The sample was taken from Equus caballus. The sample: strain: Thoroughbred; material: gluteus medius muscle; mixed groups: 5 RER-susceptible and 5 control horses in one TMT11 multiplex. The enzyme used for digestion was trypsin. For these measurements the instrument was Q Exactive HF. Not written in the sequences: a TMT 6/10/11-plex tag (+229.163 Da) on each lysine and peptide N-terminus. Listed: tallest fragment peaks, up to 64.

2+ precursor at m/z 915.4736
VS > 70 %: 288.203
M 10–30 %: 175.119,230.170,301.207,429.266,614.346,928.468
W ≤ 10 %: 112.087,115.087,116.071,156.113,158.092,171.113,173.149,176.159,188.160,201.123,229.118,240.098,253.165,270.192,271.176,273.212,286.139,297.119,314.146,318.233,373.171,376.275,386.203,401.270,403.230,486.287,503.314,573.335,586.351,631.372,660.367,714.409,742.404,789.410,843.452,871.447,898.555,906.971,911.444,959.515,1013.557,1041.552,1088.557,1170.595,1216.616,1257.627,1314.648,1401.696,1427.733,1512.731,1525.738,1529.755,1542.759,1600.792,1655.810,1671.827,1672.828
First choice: AQGQQEGLESGLDLR, probability 99%
Mods: only the fixed ones | Calculated monoisotopic mass: 1828.9482 Da | Mass error: -8.5 ppm | Intensity explained: 88% | Bonds covered: 14 of 14 | Order not shown by the fragments: none
Peak identities: 288.20 -> y2, 230.17 -> intact tag, 175.12 -> y1, 301.21 -> b1, 429.27 -> b2, 614.35 -> b4, 928.47 -> b7, 273.21 -> a1, 742.40 -> b5, 871.45 -> b6, 660.37 -> y6, 271.18 -> y2-NH3, 959.52 -> y9, 1542.76 -> b13, 158.09 -> y1-NH3, 486.29 -> b3, 1041.55 -> b8, 1170.60 -> b9, 586.35 -> a4, 1401.70 -> y13, 401.27 -> a2, 714.41 -> a5, 906.97 -> precursor-NH3++, 1013.56 -> a8, 201.12 -> internal LD-CO, 843.45 -> a6, 373.17 -> internal SGLD, 386.20 -> y3-NH3, 1088.56 -> y10, 573.34 -> y5, 229.12 -> internal LD, 112.09 -> immonium R-NH3, 403.23 -> y3, 286.14 -> internal GLD, 1512.73 -> y14-NH3, 789.41 -> y7, 1525.74 -> b13-NH3, 171.11 -> internal GL, 1314.65 -> b11, 1529.76 -> y14, 270.19 -> y2-H2O, 911.44 -> b7-NH3, 1257.63 -> b10, 1427.73 -> b12, 314.15 -> internal QGQ, 1216.62 -> y11